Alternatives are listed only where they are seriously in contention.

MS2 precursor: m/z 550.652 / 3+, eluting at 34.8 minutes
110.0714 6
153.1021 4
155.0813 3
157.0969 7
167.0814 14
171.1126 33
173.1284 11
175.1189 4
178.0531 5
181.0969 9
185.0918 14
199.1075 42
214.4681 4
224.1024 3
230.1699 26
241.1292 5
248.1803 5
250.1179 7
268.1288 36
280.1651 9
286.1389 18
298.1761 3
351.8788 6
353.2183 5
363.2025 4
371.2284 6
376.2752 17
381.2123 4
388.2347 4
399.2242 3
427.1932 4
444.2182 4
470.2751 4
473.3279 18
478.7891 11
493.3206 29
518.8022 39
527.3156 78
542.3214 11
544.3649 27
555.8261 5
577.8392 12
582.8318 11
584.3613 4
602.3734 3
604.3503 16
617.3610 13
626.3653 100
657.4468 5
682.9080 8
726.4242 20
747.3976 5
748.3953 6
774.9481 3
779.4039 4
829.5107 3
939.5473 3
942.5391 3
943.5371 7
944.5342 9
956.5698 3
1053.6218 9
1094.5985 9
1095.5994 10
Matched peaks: int. PS-CO = 157.0969, int. PS-H2O = 167.0814, a2 = 171.1126, b2-H2O = 181.0969, int. PS = 185.0918, b2 = 199.1075, tag ion = 230.1699, b3-H2O = 268.1288, int. PSL-H2O = 280.1651, b3 = 286.1389, int. PSL = 298.1761, y4-NH3²⁺ = 371.2284, y1 = 376.2752, b4-H2O = 381.2123, b4 = 399.2242, y6-NH3²⁺ = 470.2751, y2 = 473.3279, y6²⁺ = 478.7891, y7-NH3²⁺ = 518.8022, y7²⁺ = 527.3156, y8²⁺ = 577.8392, y3-H2O = 584.3613, y3 = 602.3734, y9-H2O²⁺ = 617.3610, y9²⁺ = 626.3653, y10²⁺ = 682.9080, y11²⁺ = 726.4242, y12²⁺ = 774.9481, y6-NH3 = 939.5473, y6 = 956.5698, y7 = 1053.6218
First choice: TPSLPTPPTREPK(+229.16) [0.99]
Modifications: a TMT 6/10/11-plex tag on K13
Calculated monoisotopic mass: 1648.9351 Da
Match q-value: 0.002
Species: Homo sapiens
Measured neutral mass: 1648.934 Da

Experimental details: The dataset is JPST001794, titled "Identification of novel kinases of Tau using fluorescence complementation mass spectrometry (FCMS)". This sample is of Homo sapiens origin. Sample conditions: treatment: in vitro phosphorylation by ZAP70. The peptides come from proteins digested with trypsin.